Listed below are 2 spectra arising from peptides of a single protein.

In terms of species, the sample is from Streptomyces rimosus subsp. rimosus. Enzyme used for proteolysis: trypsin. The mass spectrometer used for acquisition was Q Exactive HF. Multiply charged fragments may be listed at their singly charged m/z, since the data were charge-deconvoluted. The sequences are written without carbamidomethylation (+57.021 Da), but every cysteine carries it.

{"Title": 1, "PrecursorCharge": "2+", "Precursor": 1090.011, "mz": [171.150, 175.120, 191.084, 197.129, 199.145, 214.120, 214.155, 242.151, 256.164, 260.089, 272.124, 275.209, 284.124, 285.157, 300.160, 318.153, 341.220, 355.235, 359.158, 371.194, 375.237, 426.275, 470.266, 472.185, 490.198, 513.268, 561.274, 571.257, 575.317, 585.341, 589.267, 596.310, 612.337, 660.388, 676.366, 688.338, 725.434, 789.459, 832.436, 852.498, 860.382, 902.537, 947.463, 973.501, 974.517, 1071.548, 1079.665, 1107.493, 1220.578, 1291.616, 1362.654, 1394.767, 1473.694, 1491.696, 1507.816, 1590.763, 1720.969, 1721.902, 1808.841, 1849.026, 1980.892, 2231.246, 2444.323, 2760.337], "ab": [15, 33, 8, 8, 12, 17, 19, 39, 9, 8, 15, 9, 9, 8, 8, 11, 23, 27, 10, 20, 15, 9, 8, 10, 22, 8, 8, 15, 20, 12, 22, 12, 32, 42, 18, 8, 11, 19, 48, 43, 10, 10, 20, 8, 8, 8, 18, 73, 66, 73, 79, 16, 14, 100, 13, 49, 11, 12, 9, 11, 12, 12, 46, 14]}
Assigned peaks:
175.12  y1 +R
375.24  y3 +TV
660.39  y5 +WV
832.44  y7 +GD
947.46  y8 +D
1107.49  y9 +C
1220.58  y10 +I
1291.62  y11 +A
1362.65  y12 +A
1491.70  y13 +E
1590.76  y14 +V
1808.84  y16 +SM
1980.89  y18 +GD
199.15  b2 +VV
256.16  b3 +G
371.19  b4 +D
589.27  b6 +SM
688.34  b7 +V
1473.69  y13-H2O
571.26  b6-H2O
171.15  a2
561.27  a6
260.09  int(GDS)
272.12  int(VGD)
359.16  int(VGDS)
Proposed sequence: VVGDSMVEAAICDGDWVTVR [firm, 99%]

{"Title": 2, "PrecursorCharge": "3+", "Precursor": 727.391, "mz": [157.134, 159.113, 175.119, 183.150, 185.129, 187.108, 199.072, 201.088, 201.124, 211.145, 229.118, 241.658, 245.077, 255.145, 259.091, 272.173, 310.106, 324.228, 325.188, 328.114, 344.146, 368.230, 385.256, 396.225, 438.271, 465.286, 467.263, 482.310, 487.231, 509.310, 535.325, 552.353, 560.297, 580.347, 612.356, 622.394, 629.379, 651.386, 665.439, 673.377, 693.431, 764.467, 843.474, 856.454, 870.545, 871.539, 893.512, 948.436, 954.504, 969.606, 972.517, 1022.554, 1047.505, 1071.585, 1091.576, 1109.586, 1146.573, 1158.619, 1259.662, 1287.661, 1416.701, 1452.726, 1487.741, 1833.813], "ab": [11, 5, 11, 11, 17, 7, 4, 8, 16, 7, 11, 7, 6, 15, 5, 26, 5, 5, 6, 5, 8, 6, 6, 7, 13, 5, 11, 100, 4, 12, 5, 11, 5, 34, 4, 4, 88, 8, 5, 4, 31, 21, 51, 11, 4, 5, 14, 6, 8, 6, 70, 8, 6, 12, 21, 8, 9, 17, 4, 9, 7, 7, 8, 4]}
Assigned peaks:
175.12  y1 +R
272.17  y2 +P
385.26  y3 +L
482.31  y4 +P
241.66  y4^2+
629.38  y5 +F
843.47  y7 +DV
972.52  y8 +E
1071.59  y9 +V
1158.62  y10 +S
1287.66  y11 +E
1416.70  y12 +E
1487.74  y13 +A
185.13  b2 +IA
467.26  b6
580.35  b7 +I
693.43  b8 +L
764.47  b9 +A
893.51  b10 +E
1022.55  b11 +E
1109.59  b12 +S
1452.73  b15 +VED
255.15  y2-NH3
368.23  y3-NH3
465.29  y4-NH3
612.36  y5-NH3
954.50  y8-H2O
1091.58  b12-H2O
157.13  a2
552.35  a7
665.44  a8
159.11  int(SV-CO)
183.15  int(PI-CO)
187.11  int(SV)
201.09  int(AE)
201.12  int(VE-CO)
211.15  int(PI)
229.12  int(VE)
245.08  int(ED)
259.09  int(EE)
324.23  int(PIL)
325.19  int(GGPI)
344.15  int(VED)
Proposed sequence: IAAGGPILAEESVEDVFPLPR [firm, 99%]

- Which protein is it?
  LexA repressor (lexA2, A0ABY3YYS8).

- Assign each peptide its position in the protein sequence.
  IAAGGPILAEESVEDVFPLPR (149-169), VVGDSMVEAAICDGDWVTVR (182-201).

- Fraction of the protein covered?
  41 of 262 residues; coverage 16%.